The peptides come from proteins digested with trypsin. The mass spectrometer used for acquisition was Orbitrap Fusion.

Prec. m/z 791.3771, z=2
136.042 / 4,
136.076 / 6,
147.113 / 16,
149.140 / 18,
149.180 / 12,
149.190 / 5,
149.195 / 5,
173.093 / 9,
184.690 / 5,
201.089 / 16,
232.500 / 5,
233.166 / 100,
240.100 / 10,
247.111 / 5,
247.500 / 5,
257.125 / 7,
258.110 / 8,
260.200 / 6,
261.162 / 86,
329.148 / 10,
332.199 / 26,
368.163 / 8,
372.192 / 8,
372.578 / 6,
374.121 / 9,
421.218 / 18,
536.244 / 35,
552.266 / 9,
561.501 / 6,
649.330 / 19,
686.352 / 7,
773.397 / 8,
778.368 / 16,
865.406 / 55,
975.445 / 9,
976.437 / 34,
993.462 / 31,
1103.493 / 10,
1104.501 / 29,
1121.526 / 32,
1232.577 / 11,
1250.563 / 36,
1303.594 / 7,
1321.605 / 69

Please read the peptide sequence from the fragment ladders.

The precursor at m/z 791.3771, charge 2+, has a neutral mass of 1580.740 Da.

In the y series, reading runs from the C-terminus and begins at water plus a proton (19.018):
y1 147.113: +128.095 = K
y2 260.200: +113.087 = L/I
y3 421.218: +161.018 = C(+58.01)
y4 536.244: +115.026 = D
y5 649.330: +113.086 = L/I
y6 778.368: +129.038 = E
y7 865.406: +87.038 = S
y8 993.462: +128.056 = Q
y9 1121.526: +128.064 = Q
y10 1250.563: +129.037 = E
y11 1321.605: +71.042 = A
MH+ - last y ion: 260.14 = a gap that fits F + L/I (order open)

b-ion series, N-terminus onward, starting at 1.007 (a proton):
b2 261.162: +260.155 = a gap that fits F + L/I (order open)
b3 332.199: +71.037 = A

What the steps support is (260.155 Da)AEQQSELDC[Carboxymethyl]LK; they leave the rest open. L = Leu or Ile.

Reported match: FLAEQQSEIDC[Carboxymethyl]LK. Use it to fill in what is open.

The gap of 260.155 is FL, calculated 260.152.
Its calculated mass is 1580.739 Da, and the precursor gives 1580.740.

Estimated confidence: confident, 99%
Explained peaks:
147.113,y1+
173.093,int. AE-CO
201.089,int. AE
233.166,a2+
240.100,int. EQ-H2O
257.125,int. QQ
258.110,int. EQ
260.200,y2+
261.162,b2+
329.148,int. AEQ
332.199,b3+
421.218,y3+
536.244,y4+
552.266,y9-H2O++
649.330,y5+
778.368,y6+
865.406,y7+
975.445,y8-H2O+
976.437,y8-NH3+
993.462,y8+
1104.501,y9-NH3+
1121.526,y9+
1232.577,y10-H2O+
1250.563,y10+
1303.594,y11-H2O+
1321.605,y11+